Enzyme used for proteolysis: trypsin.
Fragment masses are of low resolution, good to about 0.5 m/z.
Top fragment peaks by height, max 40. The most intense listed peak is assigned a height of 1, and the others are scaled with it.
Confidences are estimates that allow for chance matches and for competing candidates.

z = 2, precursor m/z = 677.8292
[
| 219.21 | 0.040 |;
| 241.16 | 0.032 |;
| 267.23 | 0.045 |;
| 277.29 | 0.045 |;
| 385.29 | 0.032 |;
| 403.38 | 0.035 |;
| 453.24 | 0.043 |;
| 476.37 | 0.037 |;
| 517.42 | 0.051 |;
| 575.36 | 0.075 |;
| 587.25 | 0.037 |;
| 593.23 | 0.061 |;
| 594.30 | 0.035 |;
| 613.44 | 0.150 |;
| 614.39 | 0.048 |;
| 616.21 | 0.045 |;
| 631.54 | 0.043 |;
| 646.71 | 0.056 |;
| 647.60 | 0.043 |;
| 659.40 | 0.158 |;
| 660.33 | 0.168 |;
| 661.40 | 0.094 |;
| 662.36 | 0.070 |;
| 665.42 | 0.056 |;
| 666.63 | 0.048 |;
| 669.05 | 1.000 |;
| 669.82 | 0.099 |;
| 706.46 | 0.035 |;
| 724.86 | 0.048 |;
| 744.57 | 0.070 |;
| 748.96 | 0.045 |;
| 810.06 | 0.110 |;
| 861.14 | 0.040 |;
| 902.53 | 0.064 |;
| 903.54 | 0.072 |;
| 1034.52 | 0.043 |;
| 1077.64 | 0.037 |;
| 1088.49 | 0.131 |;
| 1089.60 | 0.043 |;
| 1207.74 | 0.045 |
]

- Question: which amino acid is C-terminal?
  It is lysine (K).

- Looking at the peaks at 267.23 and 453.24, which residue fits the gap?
  The gap comes to 186.01. The residue that fits is tryptophan (W), residue mass 186.08.

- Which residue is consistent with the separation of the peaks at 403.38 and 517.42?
  The distance between the peaks is 114.04, which fits the residue mass of asparagine (N), 114.04.

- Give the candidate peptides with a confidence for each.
  EHWSALNNQQK
Est. probability: 0.99
Other possibilities: nothing close

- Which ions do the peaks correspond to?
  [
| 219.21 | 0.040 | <unknown>;
| 241.16 | 0.032 | <unknown>;
| 267.23 | 0.045 | <b2>;
| 277.29 | 0.045 | <unknown>;
| 385.29 | 0.032 | <y3-H2O>;
| 403.38 | 0.035 | <y3>;
| 453.24 | 0.043 | <b3>;
| 476.37 | 0.037 | <unknown>;
| 517.42 | 0.051 | <y4>;
| 575.36 | 0.075 | <unknown>;
| 587.25 | 0.037 | <unknown>;
| 593.23 | 0.061 | <b5-H2O>;
| 594.30 | 0.035 | <unknown>;
| 613.44 | 0.150 | <y10++ or y5-H2O>;
| 614.39 | 0.048 | <unknown>;
| 616.21 | 0.045 | <unknown>;
| 631.54 | 0.043 | <y5>;
| 646.71 | 0.056 | <unknown>;
| 647.60 | 0.043 | <unknown>;
| 659.40 | 0.158 | <unknown>;
| 660.33 | 0.168 | <unknown>;
| 661.40 | 0.094 | <unknown>;
| 662.36 | 0.070 | <unknown>;
| 665.42 | 0.056 | <unknown>;
| 666.63 | 0.048 | <unknown>;
| 669.05 | 1.000 | <parent-H2O++>;
| 669.82 | 0.099 | <unknown>;
| 706.46 | 0.035 | <b6-H2O>;
| 724.86 | 0.048 | <unknown>;
| 744.57 | 0.070 | <y6>;
| 748.96 | 0.045 | <unknown>;
| 810.06 | 0.110 | <unknown>;
| 861.14 | 0.040 | <unknown>;
| 902.53 | 0.064 | <y8>;
| 903.54 | 0.072 | <unknown>;
| 1034.52 | 0.043 | <unknown>;
| 1077.64 | 0.037 | <unknown>;
| 1088.49 | 0.131 | <y9>;
| 1089.60 | 0.043 | <y9 13C>;
| 1207.74 | 0.045 | <y10-H2O>
]

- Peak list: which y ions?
  y3, y4, y5, y6, y8 and y9.